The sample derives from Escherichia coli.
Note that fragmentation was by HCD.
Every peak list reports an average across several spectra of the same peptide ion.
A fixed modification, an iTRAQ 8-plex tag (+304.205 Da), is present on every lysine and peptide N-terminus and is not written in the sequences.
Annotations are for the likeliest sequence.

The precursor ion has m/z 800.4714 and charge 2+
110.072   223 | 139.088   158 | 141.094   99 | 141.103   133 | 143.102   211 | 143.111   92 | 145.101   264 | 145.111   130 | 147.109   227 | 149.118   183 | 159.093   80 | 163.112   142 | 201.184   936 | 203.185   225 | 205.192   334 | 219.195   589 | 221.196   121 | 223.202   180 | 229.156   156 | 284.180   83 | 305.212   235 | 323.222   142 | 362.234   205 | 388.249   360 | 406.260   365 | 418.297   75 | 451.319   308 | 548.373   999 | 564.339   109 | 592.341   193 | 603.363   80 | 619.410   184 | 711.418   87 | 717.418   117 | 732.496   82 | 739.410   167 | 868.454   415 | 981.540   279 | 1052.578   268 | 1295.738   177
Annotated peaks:
451.319,y1
548.373,y2
619.410,y3
732.496,y4
406.260,b1
592.341,b2
739.410,b3
868.454,b4
981.540,b5
1052.578,b6
711.418,a3
159.093,imm W
305.212,whole tag
Proposed peptide: TWFELAPK
Posterior probability: 99%
Mods: only the fixed ones; Molecular formula: C63[13C]14H118N16[15N]2O18; Calculated monoisotopic mass: 1598.9282 Da; Bond coverage: 7 of 7; Residues the ladder does not order: none